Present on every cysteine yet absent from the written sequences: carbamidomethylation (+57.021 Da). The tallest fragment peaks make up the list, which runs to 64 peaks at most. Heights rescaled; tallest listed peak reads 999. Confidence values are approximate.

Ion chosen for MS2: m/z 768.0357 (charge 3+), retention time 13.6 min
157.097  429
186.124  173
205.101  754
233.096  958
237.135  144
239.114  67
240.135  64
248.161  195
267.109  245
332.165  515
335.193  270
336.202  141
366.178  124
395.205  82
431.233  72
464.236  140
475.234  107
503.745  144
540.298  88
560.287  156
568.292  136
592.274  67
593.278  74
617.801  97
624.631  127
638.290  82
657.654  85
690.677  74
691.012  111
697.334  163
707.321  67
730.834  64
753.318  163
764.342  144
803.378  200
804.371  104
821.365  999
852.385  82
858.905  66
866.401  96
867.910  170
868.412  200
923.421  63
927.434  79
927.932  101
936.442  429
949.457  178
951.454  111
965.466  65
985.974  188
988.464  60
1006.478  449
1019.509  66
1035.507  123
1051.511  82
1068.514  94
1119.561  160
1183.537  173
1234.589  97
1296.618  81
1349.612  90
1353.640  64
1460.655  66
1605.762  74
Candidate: TMVVHEKQDDLGKGGNEESTK
Probability correct: 0.99
Lower-ranked matches: nothing close
Mods: none; Bond coverage: 17 of 20; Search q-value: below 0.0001; From protein: Superoxide dismutase [Cu-Zn] (Sod1, P08228); Taxon: Mus musculus
Ion assignments: 248.161 y2, 335.193 y3, 464.236 y4, 593.278 y5, 707.321 y6, 764.342 y7, 821.365 y8, 949.457 y9, 475.234 y9(2+), 1006.478 y10, 503.745 y10(2+), 1119.561 y11, 560.287 y11(2+), 1234.589 y12, 617.801 y12(2+), 1349.612 y13, 1605.762 y15, 867.910 y16(2+), 936.442 y17(2+), 985.974 y18(2+), 657.654 y18(3+), 1035.507 y19(2+), 690.677 y19(3+), 233.096 b2, 332.165 b3, 431.233 b4, 568.292 b5, 697.334 b6, 1068.514 b9, 1183.537 b10, 592.274 b10(2+), 1296.618 b11, 1353.640 b12, 988.464 y10-H2O, 1460.655 y14-NH3, 730.834 y14-NH3(2+), 858.905 y16-H2O(2+), 927.434 y17-H2O(2+), 927.932 y17-NH3(2+), 205.101 a2, 540.298 a5, 186.124 internal GK, 237.135 internal VH, 239.114 internal HE-CO, 267.109 internal HE, 336.202 internal VVH, 366.178 internal VHE, 395.205 internal HEK, 691.012 y19(3+)+i, 868.412 y16(2+)+i

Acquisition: Organism of origin: Mus musculus. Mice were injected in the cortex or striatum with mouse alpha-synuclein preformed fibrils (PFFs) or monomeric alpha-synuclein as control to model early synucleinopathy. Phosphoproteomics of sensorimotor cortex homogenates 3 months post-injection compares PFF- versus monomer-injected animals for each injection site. Experimental condition: strain: C57; material: sensorimotor cortex homogenate; treatment: alpha-synuclein preformed fibrils; time: 3 months post-injection; extract: phosphopeptide enrichment (PolyMAC). The digesting enzyme was trypsin. These are HCD spectra acquired on Orbitrap Fusion Lumos.